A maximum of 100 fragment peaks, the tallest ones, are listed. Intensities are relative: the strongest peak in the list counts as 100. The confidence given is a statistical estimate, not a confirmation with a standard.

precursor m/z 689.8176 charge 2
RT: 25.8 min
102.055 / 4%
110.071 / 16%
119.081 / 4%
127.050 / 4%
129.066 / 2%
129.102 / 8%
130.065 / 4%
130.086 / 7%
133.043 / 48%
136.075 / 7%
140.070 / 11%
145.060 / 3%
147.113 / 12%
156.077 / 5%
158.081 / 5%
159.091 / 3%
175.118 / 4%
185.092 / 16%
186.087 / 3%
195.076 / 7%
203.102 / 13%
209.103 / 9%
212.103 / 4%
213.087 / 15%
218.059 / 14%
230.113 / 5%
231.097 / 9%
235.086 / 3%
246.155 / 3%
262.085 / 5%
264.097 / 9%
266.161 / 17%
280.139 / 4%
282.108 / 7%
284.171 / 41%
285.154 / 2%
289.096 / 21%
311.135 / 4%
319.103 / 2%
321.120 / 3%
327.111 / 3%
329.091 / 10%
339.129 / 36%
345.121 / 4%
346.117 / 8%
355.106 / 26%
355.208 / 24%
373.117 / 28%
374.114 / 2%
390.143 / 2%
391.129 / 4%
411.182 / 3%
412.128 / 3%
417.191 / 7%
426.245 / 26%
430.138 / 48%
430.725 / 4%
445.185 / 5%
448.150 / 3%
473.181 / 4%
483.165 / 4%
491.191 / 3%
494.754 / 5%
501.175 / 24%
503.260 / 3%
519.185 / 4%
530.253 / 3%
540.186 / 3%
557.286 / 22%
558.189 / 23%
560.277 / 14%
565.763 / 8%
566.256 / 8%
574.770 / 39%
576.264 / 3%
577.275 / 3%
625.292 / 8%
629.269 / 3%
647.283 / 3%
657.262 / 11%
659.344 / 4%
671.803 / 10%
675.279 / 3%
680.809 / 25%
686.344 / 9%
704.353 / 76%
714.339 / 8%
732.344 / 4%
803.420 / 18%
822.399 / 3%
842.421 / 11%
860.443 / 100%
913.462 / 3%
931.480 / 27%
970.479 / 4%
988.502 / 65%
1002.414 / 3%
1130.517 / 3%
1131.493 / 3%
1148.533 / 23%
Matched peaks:
ion	m/z
a1	102.055
imm. H	110.071
int GA	129.066
y1-18	129.102
y1-17	130.086
imm. C(cam)	133.043
y1	147.113
int GAG	186.087
a2	203.102
int AH	209.103
b2-18	213.087
int C[+57.0215]G	218.059
b2	231.097
int TC[+57.0215]	262.085
y2-18	266.161
int AAH	280.139
y2	284.171
int GAGV	285.154
int C[+57.0215]GA	289.096
int C[+57.0215]GAG	346.117
y3	355.208
b3-18	373.117
int TC[+57.0215]GA	390.143
b3	391.129
int MAAH	411.182
y4	426.245
b4-18	430.138
y8(2+)	430.725
b4	448.150
a5	491.191
y10(2+)	494.754
b5-18	501.175
b5	519.185
y5	557.286
y11-17(2+)	566.256
y11(2+)	574.770
y12(2+)	625.292
a7	647.283
b7-18	657.262
b7	675.279
precursor-18(2+)	680.809
y6	704.353
y7	803.420
y8	860.443
y9	931.480
y10	988.502
y11	1148.533
Assignment: ETC[+57.0215]GAGVFMAAHK
Confidence: 99%
Modified residues: carbamidomethylation on C3
Mass error: +2.7 ppm
Explained intensity: 72%
Bond coverage: 12 of 12
Protein match: Ribosomal-ubiquitin protein RPS27A (BN1205_006260, B9PQ37)
Protein positions: 124-136
Measured neutral mass: 1377.621 Da
Order not fixed by the main ion series: none

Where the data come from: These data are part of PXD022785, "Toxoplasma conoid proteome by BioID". The sample was sourced from Toxoplasma gondii RH. Recorded for this sample: strain: RH Δku80 TATi; material: tachyzoites; treatment: biotin; dose: 150 µM; time: 24 h; medium: ED1 medium in human foreskin fibroblasts; extract: streptavidin pulldown. The proteins were cleaved with trypsin. Recorded on Q Exactive.